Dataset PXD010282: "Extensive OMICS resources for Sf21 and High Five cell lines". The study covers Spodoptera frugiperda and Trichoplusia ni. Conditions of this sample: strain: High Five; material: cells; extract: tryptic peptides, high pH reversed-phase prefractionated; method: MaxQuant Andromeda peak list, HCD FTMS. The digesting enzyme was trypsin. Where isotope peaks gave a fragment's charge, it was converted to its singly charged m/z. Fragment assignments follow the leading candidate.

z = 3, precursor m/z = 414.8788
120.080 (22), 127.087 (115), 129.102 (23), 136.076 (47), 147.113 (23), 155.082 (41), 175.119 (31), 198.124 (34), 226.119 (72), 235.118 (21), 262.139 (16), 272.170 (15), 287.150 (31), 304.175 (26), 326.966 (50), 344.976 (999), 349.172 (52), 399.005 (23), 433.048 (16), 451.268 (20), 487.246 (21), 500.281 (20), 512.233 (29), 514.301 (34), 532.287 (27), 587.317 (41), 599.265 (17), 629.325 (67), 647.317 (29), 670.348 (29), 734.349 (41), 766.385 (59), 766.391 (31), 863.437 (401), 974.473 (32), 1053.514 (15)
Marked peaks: 175.119 y1, 272.170 y2, 514.301 y4, 629.325 y5, 766.385 y6, 863.437 y7, 155.082 b2, 974.473 y8-NH3, 487.246 y8-H2O++, 127.087 a2
Likeliest peptide: GPPQPHDELPR
Match probability: 99%
Mods: none | Chemical formula: C54H83N17O17 | Monoisotopic mass: 1241.6153 Da | Precursor mass error: -0.6 ppm | Cleavages seen: 7 of 10 | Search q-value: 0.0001 | Neutral mass: 1241.615 Da | Residues the ladder does not order: G1-P2, P3-Q4, E8-L9